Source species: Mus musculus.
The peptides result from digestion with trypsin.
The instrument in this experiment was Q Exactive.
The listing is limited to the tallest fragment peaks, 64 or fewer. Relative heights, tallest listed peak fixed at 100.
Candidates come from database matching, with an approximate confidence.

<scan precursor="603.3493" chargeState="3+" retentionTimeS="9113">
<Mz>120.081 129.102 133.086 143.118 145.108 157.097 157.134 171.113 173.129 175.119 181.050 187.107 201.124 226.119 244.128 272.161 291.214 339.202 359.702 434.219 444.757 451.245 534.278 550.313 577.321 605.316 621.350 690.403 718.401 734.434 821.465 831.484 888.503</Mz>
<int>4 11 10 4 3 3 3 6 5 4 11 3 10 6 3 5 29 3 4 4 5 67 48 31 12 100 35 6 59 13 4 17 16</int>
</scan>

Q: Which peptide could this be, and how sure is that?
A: (itraq4)-FGANAILGVSLAVC(cam)K(itraq4), probability 0.99

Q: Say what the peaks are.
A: 120.081 -> imm F; 129.102 -> int GV-28; 143.118 -> int LG-28; 145.108 -> intact tag; 157.097 -> int GV; 171.113 -> int LG; 173.129 -> int SL-28; 187.107 -> int VS; 201.124 -> int SL; 226.119 -> int GVS-18; 244.128 -> int GVS; 272.161 -> int SLA; 291.214 -> y1; 434.219 -> y2-17; 451.245 -> y2; 534.278 -> b4; 550.313 -> y3; 577.321 -> a5; 605.316 -> b5; 621.350 -> y4; 690.403 -> a6; 718.401 -> b6; 734.434 -> y5; 821.465 -> y6; 831.484 -> b7; 888.503 -> b8

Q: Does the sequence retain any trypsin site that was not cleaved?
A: No missed cleavages.

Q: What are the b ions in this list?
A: b4, b5, b6, b7 and b8.

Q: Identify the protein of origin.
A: Gamma-enolase (Eno2, P17183), residues 106 to 120; it is shared, with other genes numbering 3.